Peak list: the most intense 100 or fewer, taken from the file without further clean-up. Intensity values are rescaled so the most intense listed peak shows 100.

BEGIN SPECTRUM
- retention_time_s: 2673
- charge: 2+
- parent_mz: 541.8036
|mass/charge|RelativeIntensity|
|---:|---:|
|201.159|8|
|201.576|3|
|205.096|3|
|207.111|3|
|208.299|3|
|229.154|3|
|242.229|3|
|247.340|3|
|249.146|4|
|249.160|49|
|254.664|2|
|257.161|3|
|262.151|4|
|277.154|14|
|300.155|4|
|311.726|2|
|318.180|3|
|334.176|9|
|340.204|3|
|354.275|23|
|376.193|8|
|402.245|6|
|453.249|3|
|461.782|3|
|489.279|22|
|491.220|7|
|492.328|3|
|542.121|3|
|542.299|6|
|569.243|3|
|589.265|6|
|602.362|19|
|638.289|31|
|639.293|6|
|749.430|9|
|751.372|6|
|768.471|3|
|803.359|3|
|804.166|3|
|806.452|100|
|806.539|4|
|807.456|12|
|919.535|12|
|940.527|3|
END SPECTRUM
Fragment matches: y4 402.245; y5 489.279; y6 602.362; y7 749.430; y8 806.452; y9 919.535; b2 277.154; b3 334.176; y2-NH3 257.161; a2 249.160; int(GF) 205.096; int(LGF) 318.180; y8 iso1 807.456
Top hit: YLGFLSGAVR
Match confidence: 0.99
Formula: C51H79N13O13; Monoisotopic mass: 1081.5920 Da; Mass error: +0.6 ppm; Species: Chlorobaculum tepidum; Precursor neutral mass: 1081.593 Da; Order not fixed by the main ion series: G7-R10

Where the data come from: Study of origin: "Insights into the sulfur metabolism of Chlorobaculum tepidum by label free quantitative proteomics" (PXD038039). The sample originates from Chlorobaculum tepidum TLS. Recorded for this sample: material: extracellular sulfur globules; time: 20 hours post incubation. Enzyme: trypsin. Acquired with HCD fragmentation.